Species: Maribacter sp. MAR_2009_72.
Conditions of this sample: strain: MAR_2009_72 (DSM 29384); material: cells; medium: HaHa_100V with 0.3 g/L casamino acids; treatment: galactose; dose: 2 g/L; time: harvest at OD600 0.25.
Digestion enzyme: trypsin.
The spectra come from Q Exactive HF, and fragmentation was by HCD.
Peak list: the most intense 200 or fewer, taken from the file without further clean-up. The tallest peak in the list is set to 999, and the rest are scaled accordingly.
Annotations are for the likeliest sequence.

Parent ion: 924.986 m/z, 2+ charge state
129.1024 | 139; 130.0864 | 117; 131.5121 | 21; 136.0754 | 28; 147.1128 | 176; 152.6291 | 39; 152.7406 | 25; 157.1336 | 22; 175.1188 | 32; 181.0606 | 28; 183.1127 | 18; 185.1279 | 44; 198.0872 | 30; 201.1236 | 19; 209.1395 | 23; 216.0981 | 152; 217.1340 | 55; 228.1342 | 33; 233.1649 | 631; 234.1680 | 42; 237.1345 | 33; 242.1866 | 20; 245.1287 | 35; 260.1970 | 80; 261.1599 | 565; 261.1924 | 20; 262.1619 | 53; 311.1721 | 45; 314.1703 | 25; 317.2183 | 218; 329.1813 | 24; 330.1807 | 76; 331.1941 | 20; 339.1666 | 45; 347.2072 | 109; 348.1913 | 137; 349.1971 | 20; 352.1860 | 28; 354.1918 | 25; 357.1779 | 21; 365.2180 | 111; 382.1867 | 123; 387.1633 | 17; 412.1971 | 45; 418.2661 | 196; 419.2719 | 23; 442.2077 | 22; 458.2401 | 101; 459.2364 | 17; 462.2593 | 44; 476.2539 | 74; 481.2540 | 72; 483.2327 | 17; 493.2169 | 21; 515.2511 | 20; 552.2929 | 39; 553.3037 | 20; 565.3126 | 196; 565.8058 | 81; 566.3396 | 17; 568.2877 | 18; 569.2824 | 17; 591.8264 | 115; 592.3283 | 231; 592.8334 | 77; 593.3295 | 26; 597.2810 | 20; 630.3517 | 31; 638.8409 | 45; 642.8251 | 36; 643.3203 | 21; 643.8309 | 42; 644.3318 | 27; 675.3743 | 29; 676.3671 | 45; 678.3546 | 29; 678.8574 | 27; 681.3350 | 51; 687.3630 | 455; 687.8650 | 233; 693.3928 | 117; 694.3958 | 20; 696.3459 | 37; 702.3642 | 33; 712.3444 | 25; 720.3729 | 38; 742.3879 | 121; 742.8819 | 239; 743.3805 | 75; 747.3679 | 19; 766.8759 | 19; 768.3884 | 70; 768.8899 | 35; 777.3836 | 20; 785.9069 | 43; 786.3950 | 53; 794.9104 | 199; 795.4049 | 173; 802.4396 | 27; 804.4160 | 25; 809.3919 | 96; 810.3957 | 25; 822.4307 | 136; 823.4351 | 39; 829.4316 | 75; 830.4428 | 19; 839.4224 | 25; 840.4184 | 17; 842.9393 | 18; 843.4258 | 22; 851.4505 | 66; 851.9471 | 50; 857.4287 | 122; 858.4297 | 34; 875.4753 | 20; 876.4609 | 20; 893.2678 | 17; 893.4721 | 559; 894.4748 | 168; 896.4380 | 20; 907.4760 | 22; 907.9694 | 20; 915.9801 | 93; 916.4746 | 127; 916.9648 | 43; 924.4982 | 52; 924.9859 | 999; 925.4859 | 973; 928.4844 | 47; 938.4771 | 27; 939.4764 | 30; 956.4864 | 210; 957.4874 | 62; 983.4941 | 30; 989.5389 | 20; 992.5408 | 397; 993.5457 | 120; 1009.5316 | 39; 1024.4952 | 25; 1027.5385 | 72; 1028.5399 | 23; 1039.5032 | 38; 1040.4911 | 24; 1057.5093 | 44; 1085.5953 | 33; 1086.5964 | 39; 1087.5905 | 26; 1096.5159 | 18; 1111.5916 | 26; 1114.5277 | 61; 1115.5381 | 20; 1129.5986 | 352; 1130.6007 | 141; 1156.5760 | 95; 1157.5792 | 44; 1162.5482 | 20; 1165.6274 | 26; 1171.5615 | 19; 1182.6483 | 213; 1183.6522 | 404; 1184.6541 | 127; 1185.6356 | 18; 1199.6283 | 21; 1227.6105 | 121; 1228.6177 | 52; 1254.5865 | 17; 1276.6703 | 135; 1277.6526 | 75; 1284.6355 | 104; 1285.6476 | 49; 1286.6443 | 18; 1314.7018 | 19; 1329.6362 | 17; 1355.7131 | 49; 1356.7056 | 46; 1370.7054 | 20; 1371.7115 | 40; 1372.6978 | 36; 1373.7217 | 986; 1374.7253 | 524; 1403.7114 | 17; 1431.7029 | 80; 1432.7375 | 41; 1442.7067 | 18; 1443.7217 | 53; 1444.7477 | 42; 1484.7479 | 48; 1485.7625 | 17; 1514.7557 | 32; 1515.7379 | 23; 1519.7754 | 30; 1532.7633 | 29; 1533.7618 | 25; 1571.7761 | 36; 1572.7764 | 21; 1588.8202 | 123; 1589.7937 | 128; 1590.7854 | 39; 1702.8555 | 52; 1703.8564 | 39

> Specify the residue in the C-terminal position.
Lysine [K].

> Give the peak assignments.
924.9859 precursor^2 | 1373.7217 y12 | 925.4859 precursor^2+i | 233.1649 a2 | 261.1599 b2 | 893.4721 y8 | 1374.7253 y12+i | 687.3630 y12^2 | 992.5408 y9 | 1129.5986 y10 | 742.8819 y13-17^2 | 687.8650 y12^2+i | 317.2183 y3 | 794.9104 y14^2 | 418.2661 y4 | 147.1128 y1 | 795.4049 y14^2+i | 894.4748 y8+i | 216.0981 SQ internal | 1130.6007 y10+i | 129.1024 y1-18 | 348.1913 b3 | 822.4307 y7 | 1276.6703 y11 | 916.4746 precursor-17^2 | 1588.8202 y14 | 382.1867 PFH internal | 857.4287 b7 | 742.3879 y13-18^2 | 993.5457 y9+i | 693.3928 y6 | 130.0864 y1-17 | 1284.6355 b11 | 458.2401 b4-18 | 1156.5760 b10 | 915.9801 precursor-18^2 | 260.1970 y2 | 1431.7029 b12 | 330.1807 b3-18 | 743.3805 y13-17^2+i | 829.4316 a7 | 476.2539 b4 | 1027.5385 b9 | 481.2540 PFHV internal | 851.4505 y15^2 | 217.1340 PF-28 internal | 262.1619 b2+i | 786.3950 b14-18^2 | 1702.8555 b15 | 681.3350 PFHVAE internal | 851.9471 y15^2+i | 1285.6476 b11+i | 1355.7131 y12-18 | 1484.7479 y13-17 | 1356.7056 y12-18+i | 311.1721 LSQ-18 internal | 638.8409 y11^2 | 676.3671 y6-17 | 1157.5792 b10+i | 785.9069 y14-18^2 | 234.1680 a2+i | 1703.8564 b15+i | 1009.5316 b9-18 | 552.2929 PFHVA internal | 823.4351 y7+i | 720.3729 b6 | 1571.7761 b14-18 | 642.8251 b11^2 | 245.1287 PF internal | 858.4297 b7+i | 237.1345 HV internal | 702.3642 b6-18 | 1514.7557 b13-18 | 198.0872 SQ-18 internal | 939.4764 b8-17 | 675.3743 y6-18 | 678.3546 y12-18^2 | 1532.7633 b13 | 938.4771 b8-18 | 678.8574 y12-18^2+i | 1111.5916 y10-18 | 804.4160 y7-18 | 839.4224 b7-18 | 1533.7618 b13+i | 329.1813 LSQ internal | 1515.7379 b13-17 | 419.2719 y4+i | 209.1395 HV-28 internal | 1028.5399 b9+i | 843.4258 b15-17^2 | 1572.7764 b14-18+i | 694.3958 y6+i | 242.1866 y2-18 | 349.1971 b3+i | 201.1236 LS internal | 766.8759 b13^2 | 183.1127 LS-18 internal | 1286.6443 b11+2i | 840.4184 b7-18+i | 1485.7625 y13-17+i | 1403.7114 a12

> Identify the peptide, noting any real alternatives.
{"FLSQPFHVAEQFTGLK": "99%"}